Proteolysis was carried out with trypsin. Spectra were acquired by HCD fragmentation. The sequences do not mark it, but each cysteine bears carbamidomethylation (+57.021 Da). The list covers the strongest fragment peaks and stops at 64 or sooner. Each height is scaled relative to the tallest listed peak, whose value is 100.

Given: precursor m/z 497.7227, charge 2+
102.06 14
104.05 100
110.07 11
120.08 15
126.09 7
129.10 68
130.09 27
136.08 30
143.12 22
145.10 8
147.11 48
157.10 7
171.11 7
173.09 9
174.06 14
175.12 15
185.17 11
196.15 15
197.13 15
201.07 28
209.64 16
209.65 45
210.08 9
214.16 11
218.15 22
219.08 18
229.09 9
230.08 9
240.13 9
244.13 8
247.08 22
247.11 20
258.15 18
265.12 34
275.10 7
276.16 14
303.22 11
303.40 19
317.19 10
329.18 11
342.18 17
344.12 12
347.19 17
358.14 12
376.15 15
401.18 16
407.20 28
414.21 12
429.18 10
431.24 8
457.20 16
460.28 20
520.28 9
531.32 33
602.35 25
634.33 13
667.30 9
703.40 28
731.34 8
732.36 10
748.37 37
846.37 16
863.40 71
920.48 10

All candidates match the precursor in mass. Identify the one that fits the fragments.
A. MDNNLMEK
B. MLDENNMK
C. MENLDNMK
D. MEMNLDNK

A, that is, MDNNLMEK.

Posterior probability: 0.99
Peaks accounted for:
m/z 147.11: y1 +K
m/z 276.16: y2 +E
m/z 407.20: y3 +M
m/z 520.28: y4 +L
m/z 634.33: y5 +N
m/z 748.37: y6 +N
m/z 863.40: y7 +D
m/z 247.08: b2 +MD
m/z 129.10: y1-18
m/z 130.09: y1-17
m/z 258.15: y2-18
m/z 731.34: y6-17
m/z 846.37: y7-17
m/z 219.08: a2
m/z 342.18: internal-NNL
m/z 344.12: internal-DNN
m/z 457.20: internal-DNNL
m/z 102.06: imm. E
m/z 104.05: imm. M
Likely also present: EYTAAIEAK/2 at m/z 498.26, with y2 218.15, y3 347.19, y4 460.28, y5 531.32, y6 602.35, y7 703.40